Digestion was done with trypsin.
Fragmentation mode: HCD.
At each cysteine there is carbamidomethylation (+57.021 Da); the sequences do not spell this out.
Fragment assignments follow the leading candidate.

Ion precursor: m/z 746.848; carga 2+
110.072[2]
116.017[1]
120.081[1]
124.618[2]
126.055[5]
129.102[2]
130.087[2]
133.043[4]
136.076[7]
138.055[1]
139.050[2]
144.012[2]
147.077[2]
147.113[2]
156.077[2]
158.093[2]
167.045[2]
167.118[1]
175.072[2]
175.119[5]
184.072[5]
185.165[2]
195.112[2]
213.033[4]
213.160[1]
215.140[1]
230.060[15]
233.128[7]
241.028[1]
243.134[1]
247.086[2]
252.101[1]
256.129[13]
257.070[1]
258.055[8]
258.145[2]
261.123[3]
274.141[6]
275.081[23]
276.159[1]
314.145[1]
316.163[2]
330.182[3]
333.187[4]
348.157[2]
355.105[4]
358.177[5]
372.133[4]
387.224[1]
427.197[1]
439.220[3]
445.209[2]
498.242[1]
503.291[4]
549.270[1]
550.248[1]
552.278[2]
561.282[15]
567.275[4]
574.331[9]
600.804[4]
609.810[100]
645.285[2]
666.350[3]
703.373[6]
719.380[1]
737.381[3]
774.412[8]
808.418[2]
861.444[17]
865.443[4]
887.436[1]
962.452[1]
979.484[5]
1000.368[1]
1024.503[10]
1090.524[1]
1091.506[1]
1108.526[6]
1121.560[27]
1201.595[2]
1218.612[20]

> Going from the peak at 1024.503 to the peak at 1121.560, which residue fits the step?
The distance between the peaks is 97.057, which fits the residue mass of proline (P), 97.053.

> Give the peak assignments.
{"y1 +R": 175.119, "y3 +SA": 333.187, "y5 +GI": 503.291, "y6 +A": 574.331, "y7 +E": 703.373, "y8 +A": 774.412, "y9 +S": 861.444, "y10 +Y": 1024.503, "y11 +P": 1121.560, "y11²⁺": 561.282, "y12 +P": 1218.612, "y12²⁺": 609.810, "b2 +CN": 275.081, "b3 +P": 372.133, "y1-NH3": 158.093, "y3-NH3": 316.163, "y11-H2O²⁺": 552.278, "y12-NH3": 1201.595, "y12-H2O²⁺": 600.804, "b2-H2O": 257.070, "b2-NH3": 258.055, "b3-NH3": 355.105, "a1": 133.043, "a2": 247.086, "PP-CO internal": 167.118, "PP internal": 195.112, "PY-CO internal": 233.128, "GIS internal": 258.145, "PY internal": 261.123, "PYS internal": 348.157, "PPY internal": 358.177, "PPYS internal": 445.209, "PPYSAE internal": 645.285, "Y immonium": 136.076}

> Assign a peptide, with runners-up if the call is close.
CNPPYSAEAGISAR (high)

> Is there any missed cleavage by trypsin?
None present.

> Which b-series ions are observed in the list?
b2 and b3.

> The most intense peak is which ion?
Assignment for m/z 609.810: y12²⁺, i.e. the last 12 residues (PPYSAEAGISAR), charge 2+.

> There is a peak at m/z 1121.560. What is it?
Ion: y11. m/z: 1121.560. Corresponds to the last 11 residues (PYSAEAGISAR), charge 1+.